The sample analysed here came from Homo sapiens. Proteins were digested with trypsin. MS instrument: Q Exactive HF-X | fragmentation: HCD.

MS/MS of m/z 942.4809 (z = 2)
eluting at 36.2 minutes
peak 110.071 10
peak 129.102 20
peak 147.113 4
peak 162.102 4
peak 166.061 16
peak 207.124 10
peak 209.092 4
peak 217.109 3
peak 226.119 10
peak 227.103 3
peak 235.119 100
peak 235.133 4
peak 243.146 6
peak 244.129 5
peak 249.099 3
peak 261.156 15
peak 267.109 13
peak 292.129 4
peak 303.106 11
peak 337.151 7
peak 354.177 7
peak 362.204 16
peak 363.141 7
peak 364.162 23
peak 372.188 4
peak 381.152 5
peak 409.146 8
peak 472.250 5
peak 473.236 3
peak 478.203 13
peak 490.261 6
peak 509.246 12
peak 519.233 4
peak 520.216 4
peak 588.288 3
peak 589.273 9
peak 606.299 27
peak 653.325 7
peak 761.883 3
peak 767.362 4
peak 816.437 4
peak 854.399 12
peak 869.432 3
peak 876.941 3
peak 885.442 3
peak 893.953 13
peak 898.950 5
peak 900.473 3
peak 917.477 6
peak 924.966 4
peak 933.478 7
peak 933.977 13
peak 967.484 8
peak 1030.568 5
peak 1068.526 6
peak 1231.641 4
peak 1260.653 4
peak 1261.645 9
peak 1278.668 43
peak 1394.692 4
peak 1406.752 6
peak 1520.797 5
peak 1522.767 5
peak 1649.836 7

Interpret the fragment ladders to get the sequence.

The precursor at m/z 942.4809, charge 2+, has a neutral mass of 1882.947 Da.

The y series goes from the C-terminus, and its starting value is water plus a proton (19.018):
y1 147.113: +128.095 = K
y2 261.156: +114.043 = N
y3 362.204: +101.048 = T
y4 490.261: +128.057 = Q
y5 653.325: +163.064 = Y
y6 767.362: +114.037 = N
y7 854.399: +87.037 = S
y8 967.484: +113.085 = L/I
y9 1068.526: +101.042 = T
y11 1278.668: +210.142 = a gap (could be L/I + P, in either order)
y12 1406.752: +128.084 = K
y13 1520.797: +114.045 = N
y14 1649.836: +129.039 = E
What remains between the final y ion and the whole peptide (MH+)? 234.12 = a gap (could be A + Y, or F + S, or H + P, in either order)

b ladder from the N-terminus, baseline proton = 1.007:
b2 235.119: +234.112 = a gap (could be A + Y, or F + S, or H + P, in either order)
b3 364.162: +129.043 = E
b4 478.203: +114.041 = N
b5 606.299: +128.096 = K
b7 816.437: +210.138 = a gap (could be L/I + P, in either order)
b8 917.477: +101.040 = T
b9 1030.568: +113.091 = L/I
b11 1231.641: +201.073 = a gap (could be N + S, in either order)
b12 1394.692: +163.051 = Y
b13 1522.767: +128.075 = Q
From the last b ion to the whole peptide (MH+ - H2O): 343.18 = unidentified residues

Sequence with mass gaps: [234.112]ENK[210.138]TLSNYQTNK. L = Leu or Ile.

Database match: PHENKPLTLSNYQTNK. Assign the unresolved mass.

234.112 Da is PH, whose residues add up to 234.112.
210.138 Da is PL, whose residues add up to 210.137.
Peptide mass: 1882.954 Da (calculated).

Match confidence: very high
Peak labels:
| m/z | ion |
|---|---|
| 147.113 | y1 |
| 261.156 | y2 |
| 362.204 | y3 |
| 490.261 | y4 |
| 653.325 | y5 |
| 767.362 | y6 |
| 854.399 | y7 |
| 967.484 | y8 |
| 1068.526 | y9 |
| 1278.668 | y11 |
| 1406.752 | y12 |
| 1520.797 | y13 |
| 1649.836 | y14 |
| 893.953 | y15++ |
| 235.119 | b2 |
| 364.162 | b3 |
| 478.203 | b4 |
| 606.299 | b5 |
| 816.437 | b7 |
| 917.477 | b8 |
| 1030.568 | b9 |
| 1231.641 | b11 |
| 1394.692 | b12 |
| 1522.767 | b13 |
| 761.883 | b13++ |
| 869.432 | b15++ |
| 129.102 | y1-H2O |
| 243.146 | y2-H2O |
| 244.129 | y2-NH3 |
| 472.250 | y4-H2O |
| 473.236 | y4-NH3 |
| 1260.653 | y11-H2O |
| 1261.645 | y11-NH3 |
| 885.442 | y15-NH3++ |
| 217.109 | b2-H2O |
| 588.288 | b5-H2O |
| 589.273 | b5-NH3 |
| 207.124 | a2 |
| 933.478 | precursor-H2O++ |
| 933.977 | precursor-NH3++ |
| 249.099 | HE-H2O internal |
| 267.109 | HE internal |
| 292.129 | YQ internal |
| 354.177 | ENK-H2O internal |
| 363.141 | HEN-H2O internal |
| 372.188 | ENK internal |
| 381.152 | HEN internal |
| 509.246 | HENK internal |
| 110.071 | imm H |